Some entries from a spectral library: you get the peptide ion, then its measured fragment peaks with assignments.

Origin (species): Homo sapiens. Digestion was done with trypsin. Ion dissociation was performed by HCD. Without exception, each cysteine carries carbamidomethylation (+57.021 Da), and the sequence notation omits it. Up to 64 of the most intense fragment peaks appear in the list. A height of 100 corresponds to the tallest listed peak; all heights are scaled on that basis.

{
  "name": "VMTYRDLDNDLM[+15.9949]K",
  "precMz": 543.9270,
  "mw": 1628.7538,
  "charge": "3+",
  "peak_list": [[110.0715,3],[110.0969,4],[120.0811,9],[129.1026,22,"y(1)-H2O"],[130.0867,10,"y(1)-NH3"],[134.9939,4],[136.0759,11,"imm(Y)"],[147.1129,19,"y(1)"],[155.1181,96],[171.1498,4],[201.1235,4],[203.1214,82,"a(2)"],[203.1393,3],[207.1136,3],[212.1398,4],[230.1507,15,"y(2)-CH4SO"],[231.1165,19,"b(2)"],[233.0950,3],[237.1249,4],[294.1496,20,"y(2)"],[294.9747,5],[343.2361,10,"y(3)-CH4SO"],[407.2340,17,"y(3)"],[526.2663,14],[526.8898,10],[535.2267,4],[536.2433,4,"internal TYRD"],[553.7413,3],[562.7484,5],[572.3044,8,"y(5)-CH4SO"],[617.8101,5,"y(10)-CH4SO^2"],[636.3016,12,"y(5)"],[637.3241,3],[649.8051,4,"y(10)^2"],[650.3124,5,"y(10)^2 iso1"],[650.8002,3],[659.3271,3],[659.8220,3],[660.3249,5],[668.3308,100,"y(11)-CH4SO^2"],[687.3275,4,"y(6)-CH4SO"],[691.8259,4,"y(11)-NH3^2"],[700.3301,85,"y(11)^2"],[724.8503,8],[725.3448,13],[733.8497,37,"y(12)-CH4SO^2"],[751.3369,3,"y(6)"],[756.8474,14,"y(12)-H2O^2"],[757.3499,15,"y(12)-H2O^2 iso1"],[764.3550,16],[765.3699,3],[765.8511,37,"y(12)^2"],[771.4217,3],[854.4182,3],[864.4063,4,"y(7)"],[878.4013,5],[890.4976,9],[895.4042,9],[993.4272,38],[1106.5050,15],[1123.5376,3],[1124.4716,17],[1237.5507,5],[1320.5894,3]]
}
Estimated probability: 99%

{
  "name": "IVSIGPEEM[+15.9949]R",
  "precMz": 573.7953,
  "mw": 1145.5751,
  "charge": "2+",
  "peak_list": [[101.0707,2],[102.0548,2,"imm(E)"],[110.0713,15],[120.0808,17],[127.0862,2,"internal GP-CO"],[129.1021,12],[130.0643,2],[130.0853,2],[133.0420,7],[136.0754,8],[147.0579,2],[147.1114,5],[155.0800,6,"internal GP"],[173.0904,2],[173.1281,29,"internal SI-CO"],[175.1185,18,"y(1)"],[185.1645,100,"a(2)"],[187.1060,7,"internal VS"],[201.1231,9,"internal SI"],[213.1592,55,"b(2)"],[221.1258,2],[244.0895,2],[258.1417,5,"internal SIG"],[280.1089,3],[282.1809,32,"b(3)-H2O"],[300.1906,24,"b(3)"],[321.1531,2],[322.1547,9,"y(2)"],[339.1466,11,"y(5)^2"],[339.1935,2],[357.2090,2,"internal VSIG"],[367.2675,2],[367.6589,15,"y(6)^2"],[371.2263,2],[387.1982,2,"y(3)-CH4SO"],[395.2604,2,"b(4)-H2O"],[406.7020,4],[424.2098,7],[451.1915,6,"y(3)"],[545.2813,2],[546.2841,5],[556.2490,2],[580.2300,2,"y(4)"],[613.2912,16,"y(5)-CH4SO"],[642.2848,2],[643.2955,2],[648.3188,6],[670.3145,43,"y(6)-CH4SO"],[677.2897,22,"y(5)"],[678.2838,5],[734.3116,61,"y(6)"],[758.3555,5],[783.3953,12,"y(7)-CH4SO"],[784.3838,5],[812.3985,4],[813.4011,5],[847.4033,15,"y(7)"],[870.4305,64,"y(8)-CH4SO"],[872.4201,2],[934.4272,59,"y(8)"],[936.4097,2],[969.4749,5],[1010.4471,2],[1033.4875,3,"y(9)"]]
}
Estimated probability: 99%